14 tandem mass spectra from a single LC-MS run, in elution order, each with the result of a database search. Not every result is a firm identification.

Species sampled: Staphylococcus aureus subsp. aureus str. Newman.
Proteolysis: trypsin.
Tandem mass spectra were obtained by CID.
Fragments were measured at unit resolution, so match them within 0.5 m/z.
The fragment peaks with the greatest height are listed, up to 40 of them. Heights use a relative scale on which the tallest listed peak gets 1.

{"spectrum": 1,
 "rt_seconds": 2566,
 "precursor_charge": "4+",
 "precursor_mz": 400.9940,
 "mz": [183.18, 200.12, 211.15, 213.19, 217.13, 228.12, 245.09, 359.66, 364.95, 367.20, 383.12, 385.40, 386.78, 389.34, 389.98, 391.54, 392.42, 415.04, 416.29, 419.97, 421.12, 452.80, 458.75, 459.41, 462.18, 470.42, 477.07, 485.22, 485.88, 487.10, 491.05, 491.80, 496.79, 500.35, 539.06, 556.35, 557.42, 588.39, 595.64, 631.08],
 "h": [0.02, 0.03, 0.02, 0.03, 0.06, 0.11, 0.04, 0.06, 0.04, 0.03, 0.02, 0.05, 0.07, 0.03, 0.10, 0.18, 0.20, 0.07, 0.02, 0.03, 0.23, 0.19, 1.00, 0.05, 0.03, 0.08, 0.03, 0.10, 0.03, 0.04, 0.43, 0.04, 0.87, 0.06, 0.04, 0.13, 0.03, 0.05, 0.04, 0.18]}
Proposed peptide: no reliable match

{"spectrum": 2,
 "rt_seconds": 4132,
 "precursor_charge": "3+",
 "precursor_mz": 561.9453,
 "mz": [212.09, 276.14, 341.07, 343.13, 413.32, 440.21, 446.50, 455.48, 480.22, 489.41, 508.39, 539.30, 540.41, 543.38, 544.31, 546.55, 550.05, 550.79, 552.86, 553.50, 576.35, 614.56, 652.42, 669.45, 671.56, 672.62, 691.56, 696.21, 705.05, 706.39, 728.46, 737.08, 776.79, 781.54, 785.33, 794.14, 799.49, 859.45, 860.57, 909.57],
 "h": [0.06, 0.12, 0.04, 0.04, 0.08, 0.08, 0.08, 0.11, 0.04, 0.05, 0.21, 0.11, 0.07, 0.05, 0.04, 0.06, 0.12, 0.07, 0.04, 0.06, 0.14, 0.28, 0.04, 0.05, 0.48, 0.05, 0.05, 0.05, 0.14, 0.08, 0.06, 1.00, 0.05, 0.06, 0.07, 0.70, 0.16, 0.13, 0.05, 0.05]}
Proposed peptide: PNMNVIRPADGNETR
Confidence: near certain, 99%
Matched intensity: 71%; Backbone bonds with an ion: 8 of 14
Peak identities:
* 212.09 = b(2)
* 276.14 = y(2)
* 343.13 = b(3)
* 413.32 = b(7)^2
* 440.21 = b(4)-17
* 508.39 = y(9)^2
* 539.30 = b(5)-17
* 576.35 = y(5)
* 614.56 = y(11)^2
* 652.42 = b(6)-17
* 669.45 = b(6)
* 671.56 = y(12)^2
* 705.05 = b(13)^2
* 737.08 = y(13)^2
* 794.14 = y(14)^2
* 859.45 = y(8)
* 860.57 = y(8)+i

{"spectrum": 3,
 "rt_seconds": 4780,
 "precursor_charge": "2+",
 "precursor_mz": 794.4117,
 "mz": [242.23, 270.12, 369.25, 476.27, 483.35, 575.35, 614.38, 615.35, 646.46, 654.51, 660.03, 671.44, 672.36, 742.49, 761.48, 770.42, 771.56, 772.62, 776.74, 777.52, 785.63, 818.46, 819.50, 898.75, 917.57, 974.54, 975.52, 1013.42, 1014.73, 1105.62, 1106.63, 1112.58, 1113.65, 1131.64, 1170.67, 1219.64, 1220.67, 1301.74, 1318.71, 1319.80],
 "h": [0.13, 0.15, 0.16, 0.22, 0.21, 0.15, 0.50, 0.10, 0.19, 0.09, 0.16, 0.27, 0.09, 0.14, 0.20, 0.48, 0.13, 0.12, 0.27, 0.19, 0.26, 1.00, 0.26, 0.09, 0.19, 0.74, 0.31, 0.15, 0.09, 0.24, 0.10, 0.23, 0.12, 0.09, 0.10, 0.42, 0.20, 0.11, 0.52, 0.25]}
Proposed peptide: [+57.0215]-IVVNMGVGDAVQNSK
Confidence: likely, 70%
Peak identities:
* 242.23 = a(2)
* 270.12 = b(2)
* 369.25 = b(3)
* 476.27 = y(4)
* 483.35 = b(4)
* 575.35 = y(5)
* 614.38 = b(5)
* 615.35 = b(5)+i
* 646.46 = y(6)
* 654.51 = b(6)-17
* 660.03 = y(13)^2
* 671.44 = b(6)
* 672.36 = b(6)+i
* 742.49 = a(7)
* 761.48 = y(7)
* 770.42 = b(7)
* 771.56 = b(7)+i
* 785.63 = precursor-18^2
* 818.46 = y(8)
* 819.50 = y(8)+i
* 917.57 = y(9)
* 974.54 = y(10)
* 975.52 = y(10)+i
* 1013.42 = b(10)
* 1105.62 = y(11)
* 1106.63 = y(11)+i
* 1112.58 = b(11)
* 1113.65 = b(11)+i
* 1219.64 = y(12)
* 1220.67 = y(12)+i
* 1301.74 = y(13)-17
* 1318.71 = y(13)
* 1319.80 = y(13)+i

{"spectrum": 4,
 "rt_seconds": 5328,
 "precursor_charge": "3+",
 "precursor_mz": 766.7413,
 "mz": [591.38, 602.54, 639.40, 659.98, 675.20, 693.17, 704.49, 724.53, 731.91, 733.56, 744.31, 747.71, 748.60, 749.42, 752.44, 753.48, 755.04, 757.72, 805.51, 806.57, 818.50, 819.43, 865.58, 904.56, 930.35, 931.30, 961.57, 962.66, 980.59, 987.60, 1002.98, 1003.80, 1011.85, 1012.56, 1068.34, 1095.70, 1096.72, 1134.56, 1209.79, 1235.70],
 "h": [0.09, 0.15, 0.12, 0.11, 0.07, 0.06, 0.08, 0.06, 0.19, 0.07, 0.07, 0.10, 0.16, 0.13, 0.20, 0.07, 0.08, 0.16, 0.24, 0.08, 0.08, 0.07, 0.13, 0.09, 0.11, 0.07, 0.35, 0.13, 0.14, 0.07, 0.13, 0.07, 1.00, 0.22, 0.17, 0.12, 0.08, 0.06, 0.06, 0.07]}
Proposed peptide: [+26.0157]-HIYAQIIDDNKGVTLAQASSK
Confidence: very likely, 85%
Matched intensity: 67%; Backbone bonds with an ion: 14 of 20
Peak identities:
* 591.38 = y(6)
* 602.54 = y(12)^2
* 639.40 = b(5)
* 659.98 = y(13)^2
* 704.49 = y(7)
* 724.53 = a(6)
* 747.71 = b(13)^2
* 752.44 = b(6)
* 753.48 = b(6)+i
* 805.51 = y(8)
* 806.57 = y(8)+i
* 865.58 = b(7)
* 904.56 = y(9)
* 930.35 = y(18)^2
* 961.57 = y(10)
* 962.66 = y(10)+i
* 980.59 = b(8)
* 1011.85 = y(19)^2
* 1068.34 = y(20)^2
* 1095.70 = b(9)
* 1096.72 = b(9)+i
* 1209.79 = b(10)

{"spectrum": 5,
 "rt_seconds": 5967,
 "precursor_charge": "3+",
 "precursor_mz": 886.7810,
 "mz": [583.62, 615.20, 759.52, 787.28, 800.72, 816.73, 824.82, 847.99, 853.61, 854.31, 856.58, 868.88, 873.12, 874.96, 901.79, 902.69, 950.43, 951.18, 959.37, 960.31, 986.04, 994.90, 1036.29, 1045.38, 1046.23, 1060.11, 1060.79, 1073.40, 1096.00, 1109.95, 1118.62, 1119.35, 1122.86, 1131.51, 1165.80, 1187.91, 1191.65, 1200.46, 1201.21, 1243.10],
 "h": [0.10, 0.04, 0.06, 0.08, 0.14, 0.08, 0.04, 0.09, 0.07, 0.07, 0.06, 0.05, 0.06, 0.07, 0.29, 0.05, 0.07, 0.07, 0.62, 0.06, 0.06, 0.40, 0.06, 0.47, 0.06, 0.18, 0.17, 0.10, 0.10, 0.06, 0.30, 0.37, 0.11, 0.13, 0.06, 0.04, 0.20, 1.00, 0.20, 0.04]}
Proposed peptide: VC[+57.0215]YFTAN[+0.9840]GITHIDYKDTELLKR
Confidence: very likely, 85%
Matched intensity: 58%; Backbone bonds with an ion: 10 of 21
Peak identities:
* 583.62 = y(9)^2
* 759.52 = y(6)
* 800.72 = y(20)^3
* 816.73 = y(13)^2
* 856.58 = y(7)-18
* 873.12 = y(14)^2
* 901.79 = y(15)^2
* 959.37 = y(16)^2
* 994.90 = y(17)^2
* 1045.38 = y(18)^2
* 1118.62 = y(19)^2
* 1165.80 = y(9)
* 1200.46 = y(20)^2

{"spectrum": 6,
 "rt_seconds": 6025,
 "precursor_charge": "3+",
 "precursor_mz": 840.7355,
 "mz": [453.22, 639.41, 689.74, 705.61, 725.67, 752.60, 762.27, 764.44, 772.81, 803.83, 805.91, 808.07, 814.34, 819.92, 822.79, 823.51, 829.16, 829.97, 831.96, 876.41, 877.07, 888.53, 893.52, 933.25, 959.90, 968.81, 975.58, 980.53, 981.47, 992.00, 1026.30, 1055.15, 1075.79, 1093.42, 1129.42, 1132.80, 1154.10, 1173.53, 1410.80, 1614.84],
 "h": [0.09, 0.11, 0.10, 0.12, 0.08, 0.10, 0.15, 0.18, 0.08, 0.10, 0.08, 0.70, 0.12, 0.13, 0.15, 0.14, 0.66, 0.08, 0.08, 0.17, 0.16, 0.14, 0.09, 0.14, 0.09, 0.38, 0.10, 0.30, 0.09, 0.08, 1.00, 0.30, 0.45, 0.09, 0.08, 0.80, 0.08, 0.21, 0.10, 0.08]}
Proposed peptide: [+57.0215]-QANVDAIHPGYGFLSENEQFAR
Confidence: toss-up, 55%
Peak identities:
* 453.22 = b(4)-17
* 639.41 = b(6)-17
* 705.61 = b(13)-18^2
* 762.27 = b(14)-18^2 or b(14)-17^2
* 764.44 = y(6)
* 808.07 = y(14)^2
* 814.34 = b(15)^2
* 876.41 = y(15)^2 or y(7)-17
* 888.53 = b(8)-18
* 893.52 = y(7)
* 933.25 = y(16)^2
* 968.81 = y(17)^2
* 975.58 = a(9)
* 980.53 = y(8)
* 981.47 = y(8)+i
* 1026.30 = y(18)^2
* 1075.79 = y(19)^2
* 1093.42 = y(9)
* 1132.80 = y(20)^2
* 1173.53 = b(21)^2
* 1614.84 = y(14)

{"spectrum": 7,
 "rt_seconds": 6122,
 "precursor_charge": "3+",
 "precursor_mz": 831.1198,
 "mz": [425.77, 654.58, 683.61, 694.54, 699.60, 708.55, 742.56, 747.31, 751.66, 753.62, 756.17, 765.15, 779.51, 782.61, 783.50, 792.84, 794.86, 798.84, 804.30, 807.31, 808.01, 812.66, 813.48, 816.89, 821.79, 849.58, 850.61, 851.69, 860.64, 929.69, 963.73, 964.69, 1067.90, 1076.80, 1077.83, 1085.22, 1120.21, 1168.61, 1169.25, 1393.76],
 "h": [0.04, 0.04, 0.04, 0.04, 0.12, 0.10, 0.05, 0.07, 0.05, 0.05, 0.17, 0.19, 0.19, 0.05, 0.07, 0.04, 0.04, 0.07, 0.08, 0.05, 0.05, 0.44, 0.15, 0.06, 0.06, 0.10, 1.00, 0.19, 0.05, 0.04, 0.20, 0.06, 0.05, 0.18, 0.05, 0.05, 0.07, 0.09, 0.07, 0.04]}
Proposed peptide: K[+8.0142]IGM[+15.9949]TQVFGENGELIPVTVVEAK[+8.0142]
Confidence: very likely, 90%
Matched intensity: 66%; Backbone bonds with an ion: 7 of 22
Peak identities:
* 425.77 = y(8)^2
* 654.58 = y(6)
* 683.61 = b(6)
* 699.60 = b(13)-18^2
* 708.55 = b(13)^2
* 756.17 = b(14)-18^2
* 765.15 = b(14)^2
* 782.61 = b(7)
* 812.66 = b(15)-18^2
* 821.79 = b(15)^2
* 850.61 = y(8)
* 851.69 = y(8)+i
* 929.69 = b(8)
* 963.73 = y(9)
* 964.69 = y(9)+i
* 1076.80 = y(10)
* 1077.83 = y(10)+i

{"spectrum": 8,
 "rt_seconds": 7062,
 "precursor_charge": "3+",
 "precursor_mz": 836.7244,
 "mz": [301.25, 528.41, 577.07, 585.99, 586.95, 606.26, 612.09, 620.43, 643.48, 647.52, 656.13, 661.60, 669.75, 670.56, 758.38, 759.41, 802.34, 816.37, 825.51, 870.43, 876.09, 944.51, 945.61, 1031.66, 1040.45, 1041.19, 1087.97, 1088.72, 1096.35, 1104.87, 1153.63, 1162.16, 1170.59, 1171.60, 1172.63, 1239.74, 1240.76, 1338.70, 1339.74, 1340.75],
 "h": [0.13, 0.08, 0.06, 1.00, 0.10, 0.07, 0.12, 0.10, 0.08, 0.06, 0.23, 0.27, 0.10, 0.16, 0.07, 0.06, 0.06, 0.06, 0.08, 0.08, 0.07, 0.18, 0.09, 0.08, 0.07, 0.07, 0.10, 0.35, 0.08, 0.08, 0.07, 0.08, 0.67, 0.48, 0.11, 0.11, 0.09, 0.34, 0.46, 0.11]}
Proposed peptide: none found

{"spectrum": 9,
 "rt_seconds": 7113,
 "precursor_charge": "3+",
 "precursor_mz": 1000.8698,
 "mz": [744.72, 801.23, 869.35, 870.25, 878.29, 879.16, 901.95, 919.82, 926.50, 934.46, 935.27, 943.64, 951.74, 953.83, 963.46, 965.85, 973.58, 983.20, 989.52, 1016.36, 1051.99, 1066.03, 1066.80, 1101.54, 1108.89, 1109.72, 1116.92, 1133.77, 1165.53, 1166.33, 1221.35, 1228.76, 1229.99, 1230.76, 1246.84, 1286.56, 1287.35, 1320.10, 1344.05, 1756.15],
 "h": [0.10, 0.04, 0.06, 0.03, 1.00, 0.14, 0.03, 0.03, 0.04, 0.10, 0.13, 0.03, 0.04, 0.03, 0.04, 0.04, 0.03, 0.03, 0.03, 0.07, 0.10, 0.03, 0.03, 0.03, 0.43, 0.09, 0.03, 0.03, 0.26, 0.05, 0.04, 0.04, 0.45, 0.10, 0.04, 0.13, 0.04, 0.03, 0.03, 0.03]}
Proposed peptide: LSNNIEINAYIPGIGHN[+0.9840]LQEHSVVLVR
Confidence: long shot, 35%
Competing matches: LSNNIEIN[+0.9840]AYIPGIGHNLQEHSVVLVR - long shot, 35%
Positional isomers that this scan does not fully resolve.
Peak identities under the best match:
* 744.72 = y(13)^2
* 878.29 = y(16)^2
* 934.46 = y(25)^3
* 935.27 = y(17)^2
* 963.46 = y(26)^3
* 1051.99 = y(19)^2
* 1108.89 = y(20)^2
* 1165.53 = y(21)^2 or b(21)^2
* 1221.35 = y(22)-18^2
* 1228.76 = b(11)-17
* 1229.99 = y(22)^2
* 1286.56 = y(23)^2
* 1344.05 = y(24)^2
* 1756.15 = y(16)

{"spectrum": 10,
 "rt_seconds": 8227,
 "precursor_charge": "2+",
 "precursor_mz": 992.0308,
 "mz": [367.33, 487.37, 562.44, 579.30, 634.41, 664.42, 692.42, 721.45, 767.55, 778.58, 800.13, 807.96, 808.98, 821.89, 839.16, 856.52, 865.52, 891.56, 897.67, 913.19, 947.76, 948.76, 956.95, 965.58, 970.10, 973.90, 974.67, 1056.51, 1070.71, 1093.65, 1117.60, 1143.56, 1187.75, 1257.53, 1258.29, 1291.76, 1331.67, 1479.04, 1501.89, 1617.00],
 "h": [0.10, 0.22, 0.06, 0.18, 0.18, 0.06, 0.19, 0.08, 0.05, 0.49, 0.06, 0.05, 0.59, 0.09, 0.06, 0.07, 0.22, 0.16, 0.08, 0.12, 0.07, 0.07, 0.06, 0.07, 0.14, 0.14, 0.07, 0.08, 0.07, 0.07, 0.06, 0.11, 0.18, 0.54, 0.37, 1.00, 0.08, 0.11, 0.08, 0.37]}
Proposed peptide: [+26.0157]-LNLPDLPTTTIGSFPQSR
Confidence: very likely, 85%
Matched intensity: 65%; Backbone bonds with an ion: 10 of 17
Peak identities:
* 367.33 = b(3)
* 487.37 = y(4)
* 562.44 = b(5)-17
* 579.30 = b(5)
* 634.41 = y(5)
* 664.42 = a(6)
* 692.42 = b(6)
* 721.45 = y(6)
* 778.58 = y(7)
* 800.13 = y(15)-18^2
* 808.98 = y(15)^2
* 856.52 = y(16)-18^2
* 865.52 = y(16)^2
* 891.56 = y(8)
* 1093.65 = y(10)
* 1187.75 = b(11)-18
* 1291.76 = y(12)
* 1331.67 = b(13)-18
* 1501.89 = y(14)-18
* 1617.00 = y(15)

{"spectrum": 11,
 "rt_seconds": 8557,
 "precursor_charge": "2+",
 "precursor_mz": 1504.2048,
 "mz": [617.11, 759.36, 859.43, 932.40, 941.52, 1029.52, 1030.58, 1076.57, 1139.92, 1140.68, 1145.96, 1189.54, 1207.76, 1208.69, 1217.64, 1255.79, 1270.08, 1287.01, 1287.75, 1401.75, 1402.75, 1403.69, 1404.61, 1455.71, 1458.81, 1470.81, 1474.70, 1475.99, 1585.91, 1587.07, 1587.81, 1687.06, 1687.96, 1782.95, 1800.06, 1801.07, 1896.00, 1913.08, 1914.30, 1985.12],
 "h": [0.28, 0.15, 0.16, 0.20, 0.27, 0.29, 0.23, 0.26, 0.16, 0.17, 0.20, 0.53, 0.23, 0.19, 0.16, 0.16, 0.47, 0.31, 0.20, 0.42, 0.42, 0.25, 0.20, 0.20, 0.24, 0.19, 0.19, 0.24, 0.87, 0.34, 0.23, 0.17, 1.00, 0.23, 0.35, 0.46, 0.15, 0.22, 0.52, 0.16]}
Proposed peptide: YGYDYETMAILTAIDEQSPDIAQGVDK picked at isotope +1
Confidence: very likely, 90%
Matched intensity: 54%; Backbone bonds with an ion: 7 of 26
Peak identities:
* 1029.52 = y(10)
* 1030.58 = y(10)+i
* 1076.57 = b(9)-18
* 1140.68 = y(11)-17
* 1189.54 = b(10)-18
* 1207.76 = b(10)
* 1208.69 = b(10)+i
* 1287.01 = y(12)
* 1401.75 = y(13)
* 1402.75 = y(13)+i
* 1474.70 = b(13)-18
* 1585.91 = y(15)
* 1587.07 = y(15)+i
* 1587.81 = b(14)-18
* 1687.06 = y(16)
* 1782.95 = y(17)-17
* 1800.06 = y(17)
* 1801.07 = y(17)+i
* 1896.00 = y(18)-17
* 1913.08 = y(18)

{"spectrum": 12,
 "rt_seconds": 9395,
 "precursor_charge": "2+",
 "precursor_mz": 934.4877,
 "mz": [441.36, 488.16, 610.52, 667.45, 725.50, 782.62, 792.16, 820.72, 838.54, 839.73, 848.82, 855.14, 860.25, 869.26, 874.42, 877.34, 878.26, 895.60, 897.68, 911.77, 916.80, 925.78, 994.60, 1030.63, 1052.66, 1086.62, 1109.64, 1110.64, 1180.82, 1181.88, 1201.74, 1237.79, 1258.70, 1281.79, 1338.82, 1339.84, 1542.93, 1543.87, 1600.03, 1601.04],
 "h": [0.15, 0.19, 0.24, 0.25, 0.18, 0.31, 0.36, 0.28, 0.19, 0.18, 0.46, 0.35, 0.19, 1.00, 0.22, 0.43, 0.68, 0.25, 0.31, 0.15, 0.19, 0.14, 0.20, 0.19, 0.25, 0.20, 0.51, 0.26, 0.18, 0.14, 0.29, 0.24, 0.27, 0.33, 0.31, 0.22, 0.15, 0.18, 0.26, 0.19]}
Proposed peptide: DISDVTKDVIDILDH[+57.0215]L
Confidence: toss-up, 60%
Competing matches: DISDVTKDVIDILD[+57.0215]HL - long shot, 5%
Positional isomers that this scan does not fully resolve.
Peak identities under the best match:
* 441.36 = y(3)
* 610.52 = y(10)-18^2
* 667.45 = y(5)
* 782.62 = y(6)
* 820.72 = y(14)^2
* 869.26 = b(15)^2
* 874.42 = b(8)
* 877.34 = y(15)^2
* 895.60 = y(7)
* 925.78 = precursor-18^2
* 994.60 = y(8)
* 1086.62 = b(10)
* 1109.64 = y(9)
* 1110.64 = y(9)+i
* 1201.74 = b(11)
* 1237.79 = y(10)
* 1338.82 = y(11)
* 1339.84 = y(11)+i
* 1542.93 = b(14)
* 1543.87 = b(14)+i

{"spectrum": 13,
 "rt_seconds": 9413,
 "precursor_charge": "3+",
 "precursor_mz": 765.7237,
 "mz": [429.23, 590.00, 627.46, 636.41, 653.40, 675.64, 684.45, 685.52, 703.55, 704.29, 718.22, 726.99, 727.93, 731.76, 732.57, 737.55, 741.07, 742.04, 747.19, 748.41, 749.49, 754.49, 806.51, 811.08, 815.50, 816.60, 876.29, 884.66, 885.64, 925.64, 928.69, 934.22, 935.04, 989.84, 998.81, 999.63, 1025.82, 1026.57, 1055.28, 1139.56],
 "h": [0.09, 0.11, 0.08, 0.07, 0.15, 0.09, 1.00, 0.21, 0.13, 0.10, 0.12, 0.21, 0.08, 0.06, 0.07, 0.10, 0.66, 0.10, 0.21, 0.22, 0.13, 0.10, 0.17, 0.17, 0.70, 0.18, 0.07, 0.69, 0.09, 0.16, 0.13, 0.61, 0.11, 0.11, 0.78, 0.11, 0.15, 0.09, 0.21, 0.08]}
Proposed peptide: DALEVFEEAINNIMPVLEVK with a sodium ion in place of a proton (+21.982 Da) (unlocalised)
Confidence: very likely, 90%
Peak identities:
* 429.23 = b(4)
* 627.46 = b(11)^2
* 684.45 = y(6)
* 685.52 = y(6)+i
* 731.76 = b(13)-18^2
* 741.07 = b(13)^2
* 806.51 = b(14)^2
* 811.08 = y(14)^2
* 815.50 = y(7)
* 816.60 = y(7)+i
* 876.29 = y(15)-17^2
* 884.66 = y(15)^2
* 928.69 = y(8)
* 934.22 = y(16)^2
* 998.81 = y(17)^2
* 1025.82 = b(18)^2
* 1055.28 = y(18)^2
* 1139.56 = b(10)

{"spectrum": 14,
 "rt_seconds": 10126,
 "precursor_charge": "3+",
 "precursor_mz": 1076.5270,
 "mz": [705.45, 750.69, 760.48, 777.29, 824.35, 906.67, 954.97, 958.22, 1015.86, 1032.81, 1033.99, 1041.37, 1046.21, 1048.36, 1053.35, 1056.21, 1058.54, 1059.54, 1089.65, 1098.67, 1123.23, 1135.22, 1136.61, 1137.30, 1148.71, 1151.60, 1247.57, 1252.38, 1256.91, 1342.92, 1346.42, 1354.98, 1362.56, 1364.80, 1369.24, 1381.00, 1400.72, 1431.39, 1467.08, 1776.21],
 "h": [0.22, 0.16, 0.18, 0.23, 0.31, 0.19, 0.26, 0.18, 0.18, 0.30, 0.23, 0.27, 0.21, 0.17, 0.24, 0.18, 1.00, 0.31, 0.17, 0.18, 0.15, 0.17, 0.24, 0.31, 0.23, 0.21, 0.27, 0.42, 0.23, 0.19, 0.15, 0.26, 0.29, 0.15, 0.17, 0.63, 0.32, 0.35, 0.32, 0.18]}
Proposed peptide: NVDVDAYEVGQEVSVDTFVAGDVIDVTGVSK picked at isotope +1
Confidence: toss-up, 60%
Peak identities:
* 705.45 = y(7)
* 760.48 = b(7)-17
* 777.29 = b(7)
* 906.67 = b(8)
* 954.97 = y(19)^2
* 1032.81 = y(10)
* 1033.99 = y(10)+i
* 1089.65 = y(11)
* 1342.92 = y(26)^2